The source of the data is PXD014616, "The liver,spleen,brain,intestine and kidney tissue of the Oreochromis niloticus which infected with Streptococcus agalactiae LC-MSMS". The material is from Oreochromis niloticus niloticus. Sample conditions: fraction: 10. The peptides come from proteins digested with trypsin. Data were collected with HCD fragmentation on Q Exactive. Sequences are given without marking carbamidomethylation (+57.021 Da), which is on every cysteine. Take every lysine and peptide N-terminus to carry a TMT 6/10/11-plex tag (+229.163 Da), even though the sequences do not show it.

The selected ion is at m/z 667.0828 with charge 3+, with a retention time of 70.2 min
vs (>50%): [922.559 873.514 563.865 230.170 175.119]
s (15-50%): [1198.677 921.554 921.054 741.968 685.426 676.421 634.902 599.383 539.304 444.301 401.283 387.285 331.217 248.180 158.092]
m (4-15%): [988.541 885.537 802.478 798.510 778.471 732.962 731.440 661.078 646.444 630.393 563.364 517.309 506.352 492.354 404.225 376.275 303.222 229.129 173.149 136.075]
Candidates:
* TIKPLDAATILASAR	secure
Mods: only the fixed ones | Chemical formula: C84[13C]8H161N21[15N]2O25 | Calculated monoisotopic mass: 1998.2243 Da | Intensity explained: 74% | From protein: Transketolase (TKTL2, A0A669DGC0) | Residues: 539-553 | Protein's organism: Oreochromis niloticus | Residues the ladder does not order: P4-L5, A12-A14
Annotation:
158.092: y1-NH3
175.119: y1
229.129: y2-NH3
230.170: cleaved tag
303.222: a1
331.217: b1
401.283: b3++
404.225: y4
444.301: b2
506.352: b5++
517.309: y5
563.865: b6++
599.383: b7++
630.393: y6
634.902: b8++
661.078: precursor-H2O+++
676.421: b9-H2O++
685.426: b9++
731.440: y7
732.962: b10-H2O++
741.968: b10++
778.471: y13++
798.510: b11++
802.478: y8
873.514: y9
988.541: y10
1198.677: y12